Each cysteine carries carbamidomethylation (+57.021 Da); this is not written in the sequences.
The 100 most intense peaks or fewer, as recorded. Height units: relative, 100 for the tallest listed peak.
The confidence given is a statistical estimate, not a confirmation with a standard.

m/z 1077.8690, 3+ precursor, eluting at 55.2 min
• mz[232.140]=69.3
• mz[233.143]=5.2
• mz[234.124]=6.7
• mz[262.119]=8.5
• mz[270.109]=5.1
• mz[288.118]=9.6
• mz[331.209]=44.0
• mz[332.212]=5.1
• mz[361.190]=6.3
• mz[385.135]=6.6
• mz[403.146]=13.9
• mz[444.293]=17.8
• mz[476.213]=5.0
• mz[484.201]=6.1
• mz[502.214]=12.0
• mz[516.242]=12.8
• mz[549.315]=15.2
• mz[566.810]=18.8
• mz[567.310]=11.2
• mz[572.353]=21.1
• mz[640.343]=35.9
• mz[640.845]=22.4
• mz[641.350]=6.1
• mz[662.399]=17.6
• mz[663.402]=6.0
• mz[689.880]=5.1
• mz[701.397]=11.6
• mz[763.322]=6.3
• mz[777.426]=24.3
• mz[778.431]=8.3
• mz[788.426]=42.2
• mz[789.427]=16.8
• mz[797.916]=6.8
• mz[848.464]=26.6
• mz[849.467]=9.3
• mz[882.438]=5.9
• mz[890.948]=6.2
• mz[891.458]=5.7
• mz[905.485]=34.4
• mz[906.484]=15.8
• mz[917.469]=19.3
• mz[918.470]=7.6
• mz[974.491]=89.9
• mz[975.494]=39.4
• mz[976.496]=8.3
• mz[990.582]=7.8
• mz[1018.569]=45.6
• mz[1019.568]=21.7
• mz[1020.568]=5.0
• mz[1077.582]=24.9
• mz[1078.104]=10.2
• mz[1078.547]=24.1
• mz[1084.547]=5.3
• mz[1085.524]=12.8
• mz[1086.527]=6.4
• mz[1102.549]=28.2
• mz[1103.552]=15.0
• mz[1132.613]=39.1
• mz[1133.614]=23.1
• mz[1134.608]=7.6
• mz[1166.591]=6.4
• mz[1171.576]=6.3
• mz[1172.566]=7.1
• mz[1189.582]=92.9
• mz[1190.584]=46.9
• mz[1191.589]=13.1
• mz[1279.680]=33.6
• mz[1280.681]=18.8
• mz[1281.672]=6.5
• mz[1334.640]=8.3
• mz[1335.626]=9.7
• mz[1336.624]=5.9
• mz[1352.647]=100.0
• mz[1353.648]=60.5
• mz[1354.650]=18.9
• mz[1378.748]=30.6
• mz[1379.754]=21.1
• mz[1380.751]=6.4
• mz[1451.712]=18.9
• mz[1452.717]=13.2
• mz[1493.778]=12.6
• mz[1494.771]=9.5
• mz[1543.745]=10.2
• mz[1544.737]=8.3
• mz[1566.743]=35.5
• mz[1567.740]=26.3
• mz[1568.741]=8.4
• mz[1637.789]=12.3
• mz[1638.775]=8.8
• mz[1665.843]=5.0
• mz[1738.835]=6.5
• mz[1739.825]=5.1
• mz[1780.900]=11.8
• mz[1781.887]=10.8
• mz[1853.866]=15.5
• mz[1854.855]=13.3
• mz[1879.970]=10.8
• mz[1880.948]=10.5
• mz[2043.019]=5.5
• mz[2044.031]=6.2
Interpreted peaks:
232.14  y2
233.14  y2 isotope
234.12  internal NF-CO
262.12  internal NF
270.11  internal DTA-H2O
288.12  internal DTA
331.21  y3
332.21  y3 isotope
361.19  internal NFV
403.15  internal DTAD
444.29  y4
476.21  internal NFVD
549.32  b5
566.81  b11^2+
567.31  b11^2+ isotope
572.35  y5
640.34  b12^2+
640.85  b12^2+ isotope
641.35  b12^2+ 2nd isotope
662.40  b6
663.40  b6 isotope
689.88  b13^2+
701.40  y6
777.43  b7
778.43  b7 isotope
788.43  y7
789.43  y7 isotope
797.92  b15^2+
848.46  b8
849.47  b8 isotope
882.44  b17-NH3^2+
890.95  b17^2+
905.49  b9
906.48  b9 isotope
917.47  y8
918.47  y8 isotope
974.49  y9
975.49  y9 isotope
976.50  y9 2nd isotope
1018.57  b10
1019.57  b10 isotope
1020.57  b10 2nd isotope
1084.55  y10-H2O
1085.52  y10-NH3
1086.53  y10-NH3 isotope
1102.55  y10
1103.55  y10 isotope
1132.61  b11
1133.61  b11 isotope
1134.61  b11 2nd isotope
1171.58  y11-H2O
1172.57  y11-NH3
1189.58  y11
1190.58  y11 isotope
1191.59  y11 2nd isotope
1279.68  b12
1280.68  b12 isotope
1334.64  y12-H2O
1335.63  y12-NH3
1336.62  y12-NH3 isotope
1352.65  y12
1353.65  y12 isotope
1354.65  y12 2nd isotope
1378.75  b13
1379.75  b13 isotope
1380.75  b13 2nd isotope
1451.71  y13
1452.72  y13 isotope
1493.78  b14
1494.77  b14 isotope
1566.74  y14
1567.74  y14 isotope
1568.74  y14 2nd isotope
1637.79  y15
1738.84  y16
1739.83  y16 isotope
1780.90  b17
1853.87  y17
1854.86  y17 isotope
1879.97  b18
2043.02  b19
2044.03  b19 isotope
Top hit: IINHALDAGINFVDTADVYSQGESEQIVGR
ID confidence: 99%
Mods: none
Precursor mass error: +0.2 ppm
Matched intensity: 90%
Bonds covered: 24 of 29
Observed mass: 3230.585 Da
Order taken from the database: I1-A5, G29-R30

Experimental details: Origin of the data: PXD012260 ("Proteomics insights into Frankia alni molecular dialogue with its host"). Species sampled: Frankia alni ACN14a. The sample: strain: ACN14a. The proteins were cleaved with trypsin. Measured on Q Exactive.